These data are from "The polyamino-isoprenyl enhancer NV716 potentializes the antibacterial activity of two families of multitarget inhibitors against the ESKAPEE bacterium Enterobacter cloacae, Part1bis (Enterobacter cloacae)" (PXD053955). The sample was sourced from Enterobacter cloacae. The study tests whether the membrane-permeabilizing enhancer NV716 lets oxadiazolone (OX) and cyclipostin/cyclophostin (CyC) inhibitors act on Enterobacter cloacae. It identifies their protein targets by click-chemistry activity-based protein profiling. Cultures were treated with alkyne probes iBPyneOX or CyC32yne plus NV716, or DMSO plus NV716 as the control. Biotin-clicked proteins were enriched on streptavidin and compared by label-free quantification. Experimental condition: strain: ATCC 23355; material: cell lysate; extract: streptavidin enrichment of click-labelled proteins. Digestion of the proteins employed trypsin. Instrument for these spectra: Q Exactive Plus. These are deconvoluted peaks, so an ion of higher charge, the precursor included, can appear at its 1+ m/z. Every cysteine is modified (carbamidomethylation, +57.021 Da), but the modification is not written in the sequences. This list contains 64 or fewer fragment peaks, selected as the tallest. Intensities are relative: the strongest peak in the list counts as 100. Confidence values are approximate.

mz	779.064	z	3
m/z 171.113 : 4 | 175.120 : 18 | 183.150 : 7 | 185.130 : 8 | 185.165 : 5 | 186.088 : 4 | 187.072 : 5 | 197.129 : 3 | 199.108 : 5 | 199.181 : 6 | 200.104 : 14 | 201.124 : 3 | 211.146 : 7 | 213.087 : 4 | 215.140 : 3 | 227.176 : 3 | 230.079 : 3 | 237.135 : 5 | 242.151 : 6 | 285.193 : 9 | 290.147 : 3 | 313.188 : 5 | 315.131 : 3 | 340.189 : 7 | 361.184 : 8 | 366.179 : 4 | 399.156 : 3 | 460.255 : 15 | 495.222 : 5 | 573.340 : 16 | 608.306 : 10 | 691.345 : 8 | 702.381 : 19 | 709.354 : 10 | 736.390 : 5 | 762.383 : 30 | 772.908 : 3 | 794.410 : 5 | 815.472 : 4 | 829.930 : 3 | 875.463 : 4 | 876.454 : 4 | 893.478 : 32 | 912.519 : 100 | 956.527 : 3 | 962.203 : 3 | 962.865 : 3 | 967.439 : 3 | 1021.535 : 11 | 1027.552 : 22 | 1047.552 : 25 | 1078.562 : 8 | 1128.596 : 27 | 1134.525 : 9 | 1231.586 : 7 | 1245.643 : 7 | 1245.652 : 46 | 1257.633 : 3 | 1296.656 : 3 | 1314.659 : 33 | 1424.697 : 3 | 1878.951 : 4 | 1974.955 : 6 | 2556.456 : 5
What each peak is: 912.519 -> y8 | 1314.659 -> y12 | 893.478 -> b8 | 762.383 -> b7-H2O | 1128.596 -> y10 | 1027.552 -> y9 | 702.381 -> y6 | 175.120 -> y1 | 573.340 -> y5 | 460.255 -> y4 | 1021.535 -> b9 | 608.306 -> b5 | 709.354 -> b6 | 691.345 -> b6-H2O | 361.184 -> y3 | 185.130 -> int AL | 1078.562 -> b10 | 211.146 -> int PL | 340.189 -> int PLE | 183.150 -> int PL-CO | 242.151 -> int LQ | 187.072 -> int GE | 237.135 -> b2 | 495.222 -> b4 | 313.188 -> int ALQ | 815.472 -> y7 | 366.179 -> b3 | 213.087 -> int DP | 171.113 -> int VA | 875.463 -> b8-H2O | 186.088 -> int QG | 197.129 -> int LT-H2O | 1424.697 -> y13-H2O | 290.147 -> y2 | 315.131 -> int QGE | 1296.656 -> y12-H2O | 1257.633 -> y11 | 215.140 -> int LT
Leading candidate: VHEELTALQGETDPLEIVADR
P(correct): 99%
Other possibilities: none close
PTMs: none
Chemical formula: C100H163N27O37
Matched intensity: 71%
Backbone bonds with an ion: 18 of 20
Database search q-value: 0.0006
Residues whose order the peaks leave open: V1-H2, A7-L8